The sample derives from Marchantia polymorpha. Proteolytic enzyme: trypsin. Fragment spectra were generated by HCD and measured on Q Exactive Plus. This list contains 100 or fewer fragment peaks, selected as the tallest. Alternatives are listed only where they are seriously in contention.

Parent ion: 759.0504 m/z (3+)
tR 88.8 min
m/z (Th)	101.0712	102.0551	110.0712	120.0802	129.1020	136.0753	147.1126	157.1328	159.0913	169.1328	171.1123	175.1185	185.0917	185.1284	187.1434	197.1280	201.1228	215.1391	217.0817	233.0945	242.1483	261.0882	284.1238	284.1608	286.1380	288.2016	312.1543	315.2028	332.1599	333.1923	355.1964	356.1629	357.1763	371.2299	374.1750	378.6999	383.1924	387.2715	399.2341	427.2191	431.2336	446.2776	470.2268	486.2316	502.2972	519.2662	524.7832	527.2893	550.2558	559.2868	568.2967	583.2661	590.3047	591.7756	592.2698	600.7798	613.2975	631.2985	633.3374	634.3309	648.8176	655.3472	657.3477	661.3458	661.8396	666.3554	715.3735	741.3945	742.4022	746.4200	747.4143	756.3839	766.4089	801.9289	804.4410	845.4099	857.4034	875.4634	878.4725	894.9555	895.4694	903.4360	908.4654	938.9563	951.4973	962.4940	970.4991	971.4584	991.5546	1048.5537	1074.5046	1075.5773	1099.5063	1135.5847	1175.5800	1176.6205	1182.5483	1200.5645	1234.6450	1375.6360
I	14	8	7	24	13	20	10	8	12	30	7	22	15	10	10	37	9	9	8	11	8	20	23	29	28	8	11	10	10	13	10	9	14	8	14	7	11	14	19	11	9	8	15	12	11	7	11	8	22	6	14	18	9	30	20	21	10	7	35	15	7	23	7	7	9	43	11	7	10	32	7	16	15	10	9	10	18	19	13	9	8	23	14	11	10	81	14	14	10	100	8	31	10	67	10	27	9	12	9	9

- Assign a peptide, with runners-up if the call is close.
  RIEQQSDNQTLSEIMDVLR (0.99)

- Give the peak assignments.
  immonium Q (101.0712) | immonium E (102.0551) | y1 (175.1185) | y2 (288.2016) | internal-EIM-18 (356.1629) | internal-EIM (374.1750) | y3 (387.2715) | b3 (399.2341) | b8^2 (486.2316) | y4 (502.2972) | b4 (527.2893) | b9^2 (550.2558) | b10-18^2 (591.7756) | b10-17^2 (592.2698) | b10^2 (600.7798) | y5 (633.3374) | b11-17^2 (648.8176) | b5 (655.3472) | y6 (746.4200) | b7 (857.4034) | y7 (875.4634) | y16^2 (938.9563) | y8 (962.4940) | b8 (971.4584) | y9 (1075.5773) | b9 (1099.5063) | y10 (1176.6205) | b10-18 (1182.5483) | b10 (1200.5645)

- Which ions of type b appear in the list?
  b3, b4, b5, b7, b8, b9 and b10.

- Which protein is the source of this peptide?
  Amine oxidase domain-containing protein (AXG93_1988s1270, A0A176VX22), residues 367 to 385 (shared; other genes: 1).

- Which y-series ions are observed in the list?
  y1, y2, y3, y4, y5, y6, y7, y8, y9, y10 and y16.